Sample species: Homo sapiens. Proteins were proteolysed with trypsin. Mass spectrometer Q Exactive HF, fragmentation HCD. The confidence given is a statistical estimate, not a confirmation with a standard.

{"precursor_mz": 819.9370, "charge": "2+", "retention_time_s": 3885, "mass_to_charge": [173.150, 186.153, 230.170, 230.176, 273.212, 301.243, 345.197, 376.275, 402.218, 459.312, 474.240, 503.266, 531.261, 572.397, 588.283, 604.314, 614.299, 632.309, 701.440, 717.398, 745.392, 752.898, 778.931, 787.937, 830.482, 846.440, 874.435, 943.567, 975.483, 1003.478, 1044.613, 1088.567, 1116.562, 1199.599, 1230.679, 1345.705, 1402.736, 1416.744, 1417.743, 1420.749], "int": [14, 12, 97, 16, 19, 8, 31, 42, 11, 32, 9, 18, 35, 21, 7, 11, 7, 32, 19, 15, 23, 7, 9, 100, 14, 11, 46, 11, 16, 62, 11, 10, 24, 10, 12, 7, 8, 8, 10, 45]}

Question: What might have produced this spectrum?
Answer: (tmt)-DGETLEELM(ox)K(tmt) (0.99)

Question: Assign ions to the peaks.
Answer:
230.17  cleaved tag
345.20  b1
376.28  y1
402.22  b2
459.31  y2-CH4SO
503.27  a3
531.26  b3
572.40  y3-CH4SO
604.31  a4
614.30  b4-H2O
632.31  b4
701.44  y4-CH4SO
717.40  a5
745.39  b5
787.94  parent-CH4SO++
830.48  y5-CH4SO
846.44  a6
874.44  b6
943.57  y6-CH4SO
975.48  a7
1003.48  b7
1044.61  y7-CH4SO
1088.57  a8
1116.56  b8
1199.60  b9-CH4SO
1230.68  y9-CH4SO

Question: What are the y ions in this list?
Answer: y1.

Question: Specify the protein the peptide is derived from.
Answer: Plastin-3 (PLS3, P13797), residues 257 to 266.

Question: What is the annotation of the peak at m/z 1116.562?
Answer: The peak at m/z 1116.562 belongs to b8, i.e. the first 8 residues (DGETLEEL), charge 1+.